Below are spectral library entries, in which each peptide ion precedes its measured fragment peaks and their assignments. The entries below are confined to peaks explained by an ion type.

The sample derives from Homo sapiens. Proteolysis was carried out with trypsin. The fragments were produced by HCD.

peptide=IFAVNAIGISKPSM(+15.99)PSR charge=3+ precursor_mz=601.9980
120.080 61 imm. F
143.118 9 internal AV-CO
171.112 7 internal AV
186.086 13 internal NA
201.122 6 internal IS
214.117 5 internal VN
216.134 9 internal SK
219.112 11 internal FA
233.164 100 a2
261.159 58 b2
285.155 28 internal AVN
299.169 8 internal NAI
332.196 35 b3
345.664 5 y6++
356.191 44 internal AVNA
359.203 7 y3
506.284 6 y10-CH4SO++
538.280 35 y10++
594.822 23 y11++
616.341 5 b6
626.323 22 y6-CH4SO
630.344 13 y12++
655.363 11 y13-CH4SO++
687.361 51 y13++
690.322 51 y6
704.892 9 y14-CH4SO++
736.896 31 y14++
737.395 34 y14++ isotope
740.418 21 y15-CH4SO++
763.908 5 y15-NH3++
772.413 86 y15++
818.415 8 y7
841.452 14 y8-CH4SO
845.948 33 y16++
846.447 43 y16++ isotope
905.449 34 y8
1011.555 24 y10-CH4SO
1018.539 9 y9
1075.552 51 y10
1188.633 14 y11
P(correct): 0.99

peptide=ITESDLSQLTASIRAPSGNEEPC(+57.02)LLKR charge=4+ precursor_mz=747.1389
101.071 18 imm. Q
102.055 23 imm. E
175.119 69 y1
183.113 10 internal LS-H2O
185.092 19 internal PS
187.144 68 a2
197.128 54 b2-H2O
201.123 26 internal LS
203.102 28 internal TE-CO
213.087 15 internal TE-H2O
215.139 45 b2
216.098 37 internal SQ
229.117 13 internal DL
231.095 25 internal TE
314.098 14 internal ESD-H2O
316.152 15 internal SDL
326.170 20 b3-H2O
329.182 12 internal LSQ
332.109 19 internal ESD
393.736 29 y6++
433.156 12 internal TESD
529.382 10 y4
546.239 11 b5
689.416 11 y5
786.465 91 y6
813.925 11 y14++
814.424 12 y14++ isotope
913.980 28 y16++
915.499 22 y7
949.500 45 y17++
991.515 17 y18-NH3++
1000.023 100 y18++
1048.058 11 y19-NH3++
1056.567 57 y19++
1112.073 12 y20-NH3++
1112.574 20 y20-NH3++ isotope
1120.593 20 y20++
1164.112 31 y21++
P(correct): 0.99

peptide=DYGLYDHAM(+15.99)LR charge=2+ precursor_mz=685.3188
110.073 4 imm. H
136.077 29 imm. Y
175.121 16 y1
251.105 100 a2
279.100 59 b2
288.205 6 y2
290.174 12 y5-CH4SO++
318.112 3 b3-H2O
322.172 12 y5++
336.122 96 b3
371.243 12 y3-CH4SO
392.186 4 internal LYD
416.158 3 internal YDH
421.212 10 a4
429.220 9 y7-CH4SO++
435.242 11 y3
442.282 28 y4-CH4SO
449.205 14 b4
452.214 3 y7-H2O++
461.221 16 y7++
485.764 8 y8-CH4SO++
506.279 23 y4
514.277 19 y9-CH4SO++
517.761 7 y8++
546.273 18 y9++
579.342 72 y5-CH4SO
595.807 7 y10-CH4SO++
627.806 7 y10++
643.341 38 y5
653.318 12 prec-CH4SO++
694.369 47 y6-CH4SO
758.368 24 y6
857.436 58 y7-CH4SO
903.426 8 y7-H2O
921.429 29 y7
970.517 8 y8-CH4SO
1027.539 27 y9-CH4SO
1091.535 7 y9
1092.540 7 y9 isotope
P(correct): 0.99

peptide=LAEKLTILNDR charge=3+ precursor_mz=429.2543
102.055 9 imm. E
112.087 9 imm. R-NH3
157.133 28 a2
158.092 14 y1-NH3
175.119 100 y1
185.128 20 b2
290.146 8 y2
353.217 17 internal EKL-H2O
371.229 14 internal EKL
387.160 17 y3-NH3
404.190 45 y3
424.255 12 b4-H2O
442.267 12 b4
517.271 70 y4
630.355 26 y5
656.398 11 b6
731.403 59 y6
844.487 42 y7
P(correct): 0.99

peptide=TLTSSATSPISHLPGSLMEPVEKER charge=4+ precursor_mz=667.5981
110.072 5 imm. H
155.082 2 internal PG
161.093 6 internal TS-CO
171.077 8 internal TS-H2O
175.120 8 y1
187.145 100 a2
189.087 5 internal TS
197.129 3 b2-H2O
215.140 25 b2
224.103 3 internal PGS-H2O
225.099 5 internal SH
242.114 6 internal PGS
251.151 4 internal HL
298.176 4 b3-H2O
304.163 2 y2
316.187 5 b3
338.183 8 internal ISH
379.215 11 y6++
432.258 8 y3
434.731 3 y7-H2O++
435.236 5 internal PISH
543.278 3 b6-H2O
548.322 11 internal PISHL
561.301 12 y4
615.281 3 internal PGSLME
660.371 7 y5
686.353 11 y12++
740.399 3 y6-NH3
757.422 66 y6
868.450 4 y7-H2O
886.465 16 y7
960.008 3 y17++
960.509 4 y17++ isotope
1017.505 16 y8
1274.644 2 y11
1371.699 29 y12
1484.773 3 y13
P(correct): 0.99

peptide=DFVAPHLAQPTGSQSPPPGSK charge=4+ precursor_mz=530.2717
110.071 5 imm. H
120.081 20 imm. F
129.103 3 y1-H2O
143.117 2 internal VA-CO
157.098 4 internal SP-CO
171.113 8 internal VA
181.098 5 internal PT-H2O
185.092 2 internal SP
195.113 4 internal PP
198.088 4 internal SQ-H2O
199.108 5 internal PT
216.099 4 internal SQ
223.155 3 internal HL-CO
235.107 100 a2
238.119 3 internal PTG-H2O
245.093 3 b2-H2O
251.151 6 internal HL
256.128 2 internal PTG
263.103 36 b2
291.167 4 y3
291.667 7 y6++
339.165 2 internal PPGS
348.204 4 internal PHL
362.172 8 b3
370.210 4 y4-H2O
388.220 19 y4
419.243 5 internal APHL
450.248 6 internal HLAQ
467.262 13 y5-H2O
471.220 2 internal PTGSQ
485.273 45 y5
547.300 14 internal PHLAQ
558.254 3 internal PTGSQS
564.316 8 y6-H2O
582.327 54 y6
651.345 2 y7-H2O
669.359 21 y7
923.460 4 y10-H2O
941.468 3 y10
979.508 7 b9
P(correct): 0.99